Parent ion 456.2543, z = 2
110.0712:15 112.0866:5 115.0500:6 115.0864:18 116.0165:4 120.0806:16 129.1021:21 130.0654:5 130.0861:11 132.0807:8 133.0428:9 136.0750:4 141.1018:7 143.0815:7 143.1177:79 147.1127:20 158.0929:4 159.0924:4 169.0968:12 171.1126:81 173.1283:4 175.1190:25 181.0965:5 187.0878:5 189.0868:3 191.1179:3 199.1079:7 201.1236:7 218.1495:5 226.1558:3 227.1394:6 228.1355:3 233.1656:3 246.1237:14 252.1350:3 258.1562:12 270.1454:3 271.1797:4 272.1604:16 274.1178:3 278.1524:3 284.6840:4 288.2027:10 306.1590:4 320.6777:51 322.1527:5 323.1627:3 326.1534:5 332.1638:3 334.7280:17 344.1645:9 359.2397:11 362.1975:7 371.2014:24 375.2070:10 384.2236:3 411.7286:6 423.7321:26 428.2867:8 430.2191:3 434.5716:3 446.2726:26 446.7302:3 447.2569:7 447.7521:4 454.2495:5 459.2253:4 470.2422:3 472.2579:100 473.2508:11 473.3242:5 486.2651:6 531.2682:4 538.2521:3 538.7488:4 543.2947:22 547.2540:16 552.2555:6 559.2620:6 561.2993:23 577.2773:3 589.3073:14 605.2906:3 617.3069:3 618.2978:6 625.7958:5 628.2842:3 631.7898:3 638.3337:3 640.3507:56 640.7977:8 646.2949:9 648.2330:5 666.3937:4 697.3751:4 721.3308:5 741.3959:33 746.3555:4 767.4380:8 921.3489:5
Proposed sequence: AVTPAPPMK (secure, 99%)
Modifications: none
Chemical formula: C41H70N10O11S
Theoretical neutral mass: 910.4946 Da
Matched intensity: 53%
Protein's organism: Mus musculus
Observed mass: 910.494 Da
Assignments: y1+ (147.1127), y2+ (278.1524), y3+ (375.2070), y4+ (472.2579), y5+ (543.2947), y6+ (640.3507), y6++ (320.6777), y7+ (741.3959), y7++ (371.2014), b2+ (171.1126), b3+ (272.1604), y1-H2O+ (129.1021), y1-NH3+ (130.0861), y4-H2O+ (454.2495), y7-H2O++ (362.1975), y8-H2O++ (411.7286), a2+ (143.1177), int. PA-CO (141.1018), int. PA (169.0968), int. VT-CO (173.1283), int. TP-H2O (181.0965), int. TP (199.1079), int. VT (201.1236), int. TPA-H2O (252.1350), int. TPA (270.1454), int. PPM (326.1534)

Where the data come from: Organisms in this study: Homo sapiens and Mus musculus. Conditions of this sample: strain: C57BL/6; material: cerebellum; genotype: wild type; extract: whole tissue lysate (8 M urea); method: Orbitrap Exploris 480. The digest was prepared with trypsin. The data were collected using HCD fragmentation.